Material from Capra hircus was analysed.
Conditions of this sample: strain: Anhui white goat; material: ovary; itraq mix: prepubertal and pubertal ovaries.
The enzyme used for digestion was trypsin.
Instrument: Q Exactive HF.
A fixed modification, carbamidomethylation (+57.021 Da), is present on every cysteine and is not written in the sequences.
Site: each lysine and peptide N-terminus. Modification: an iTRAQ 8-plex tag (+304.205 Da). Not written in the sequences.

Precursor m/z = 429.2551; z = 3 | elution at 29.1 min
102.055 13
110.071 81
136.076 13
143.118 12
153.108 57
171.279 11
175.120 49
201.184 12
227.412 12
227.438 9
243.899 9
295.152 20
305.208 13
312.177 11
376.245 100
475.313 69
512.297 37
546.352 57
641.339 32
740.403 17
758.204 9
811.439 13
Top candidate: AVAVESIHR 0.99
Molecular formula: C49[13C]7H96N17[15N]O16; Calculated mass: 1284.7457 Da; Precursor mass error: -1.7 ppm; Bonds covered: 7 of 8; Observed mass: 1284.743 Da; Residues the ladder does not order: S6-I7
Explained peaks: Imm-E at 102.055, Imm-H at 110.071, y1 at 175.120, y2-NH3 at 295.152, y2 at 312.177, b1 at 376.245, b2 at 475.313, y4 at 512.297, b3 at 546.352, y5 at 641.339, y6 at 740.403, y7 at 811.439